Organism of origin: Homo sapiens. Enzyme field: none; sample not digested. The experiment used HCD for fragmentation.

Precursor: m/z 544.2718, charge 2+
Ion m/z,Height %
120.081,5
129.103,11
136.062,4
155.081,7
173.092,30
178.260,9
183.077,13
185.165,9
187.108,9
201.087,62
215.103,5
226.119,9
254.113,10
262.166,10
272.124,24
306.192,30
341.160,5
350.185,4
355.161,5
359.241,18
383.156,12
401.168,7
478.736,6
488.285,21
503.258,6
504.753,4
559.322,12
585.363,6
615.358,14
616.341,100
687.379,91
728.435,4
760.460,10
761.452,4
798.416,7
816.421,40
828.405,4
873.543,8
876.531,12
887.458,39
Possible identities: {"EAAEAGAEARL": "99%"}
Calculated mass: 1086.5306 Da
Matched intensity: 70%
Backbone bonds with an ion: 7 of 10
Observed mass: 1086.529 Da
Residues whose order the peaks leave open: E1-A2, A9-L11
Annotation: [(359.241, "y3"), (488.285, "y4"), (559.322, "y5"), (616.341, "y6"), (687.379, "y7"), (816.421, "y8"), (887.458, "y9"), (201.087, "b2"), (272.124, "b3"), (401.168, "b4"), (798.416, "y8-H2O"), (183.077, "b2-H2O"), (254.113, "b3-H2O"), (383.156, "b4-H2O"), (173.092, "a2")]